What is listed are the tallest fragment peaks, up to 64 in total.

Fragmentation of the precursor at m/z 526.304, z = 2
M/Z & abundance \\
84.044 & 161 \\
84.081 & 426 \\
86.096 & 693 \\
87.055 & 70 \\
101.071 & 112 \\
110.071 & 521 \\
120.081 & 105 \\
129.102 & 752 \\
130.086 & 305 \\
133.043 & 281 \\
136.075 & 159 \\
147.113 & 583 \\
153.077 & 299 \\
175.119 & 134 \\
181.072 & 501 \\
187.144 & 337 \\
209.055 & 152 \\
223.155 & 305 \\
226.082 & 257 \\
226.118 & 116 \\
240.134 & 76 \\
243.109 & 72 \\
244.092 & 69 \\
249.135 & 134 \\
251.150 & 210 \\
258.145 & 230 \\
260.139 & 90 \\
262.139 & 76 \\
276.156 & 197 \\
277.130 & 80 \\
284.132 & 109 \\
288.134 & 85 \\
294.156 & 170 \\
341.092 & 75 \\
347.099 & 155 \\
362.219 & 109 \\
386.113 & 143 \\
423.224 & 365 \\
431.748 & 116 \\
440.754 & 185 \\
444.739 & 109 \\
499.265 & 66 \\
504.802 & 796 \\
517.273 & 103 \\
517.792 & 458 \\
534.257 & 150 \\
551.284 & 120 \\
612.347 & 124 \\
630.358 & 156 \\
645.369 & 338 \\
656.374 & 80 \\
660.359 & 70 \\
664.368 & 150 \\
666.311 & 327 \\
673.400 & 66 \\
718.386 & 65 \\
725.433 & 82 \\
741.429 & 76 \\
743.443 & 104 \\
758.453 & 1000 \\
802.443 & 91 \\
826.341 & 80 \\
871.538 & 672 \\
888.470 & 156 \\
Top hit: none found

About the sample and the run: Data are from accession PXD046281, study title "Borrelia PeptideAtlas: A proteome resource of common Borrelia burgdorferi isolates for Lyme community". Organism: Borreliella burgdorferi. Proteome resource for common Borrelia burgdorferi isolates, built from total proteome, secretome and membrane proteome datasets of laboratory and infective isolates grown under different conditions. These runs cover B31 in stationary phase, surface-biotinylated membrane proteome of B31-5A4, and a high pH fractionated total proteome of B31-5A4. Experimental condition: run type: fraction series; strain: B31-5A4; extract: total proteome, high pH reversed-phase fractionation; fraction: fraction 3.